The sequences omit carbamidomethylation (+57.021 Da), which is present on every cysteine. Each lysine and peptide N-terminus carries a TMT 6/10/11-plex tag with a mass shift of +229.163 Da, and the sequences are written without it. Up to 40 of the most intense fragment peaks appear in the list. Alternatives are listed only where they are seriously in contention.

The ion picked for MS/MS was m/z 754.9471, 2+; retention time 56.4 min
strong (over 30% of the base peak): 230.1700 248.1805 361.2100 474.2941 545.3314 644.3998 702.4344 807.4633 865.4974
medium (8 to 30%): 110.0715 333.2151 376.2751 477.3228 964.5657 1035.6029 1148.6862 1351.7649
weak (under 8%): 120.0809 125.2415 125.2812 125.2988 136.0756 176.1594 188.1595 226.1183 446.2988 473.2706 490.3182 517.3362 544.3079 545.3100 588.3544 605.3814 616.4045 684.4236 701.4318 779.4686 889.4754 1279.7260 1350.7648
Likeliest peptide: MLAVYPQTK
P(correct): 99%
Monoisotopic mass: 1507.8838 Da | Precursor mass error: -2.8 ppm | Intensity explained: 84% | Bond coverage: 8 of 8 | Organism: Gadus morhua | Measured neutral mass: 1507.880 Da | Stretches of unproven order: none
Annotated peaks: 136.0756 -> imm Y; 226.1183 -> internal PQ; 230.1700 -> cleaved tag; 333.2151 -> a1; 361.2100 -> b1; 376.2751 -> y1; 446.2988 -> a2; 474.2941 -> b2; 477.3228 -> y2; 517.3362 -> a3; 545.3314 -> b3; 588.3544 -> y3-NH3; 605.3814 -> y3; 616.4045 -> a4; 644.3998 -> b4; 684.4236 -> y4-H2O; 702.4344 -> y4; 779.4686 -> a5; 807.4633 -> b5; 865.4974 -> y5; 964.5657 -> y6; 1035.6029 -> y7; 1148.6862 -> y8

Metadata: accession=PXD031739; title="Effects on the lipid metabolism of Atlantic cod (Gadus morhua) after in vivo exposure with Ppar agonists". Taxonomy: Gadus morhua. Experimental condition: material: liver. The proteins had been digested by trypsin. The spectra come from Q Exactive, and fragmentation was by HCD.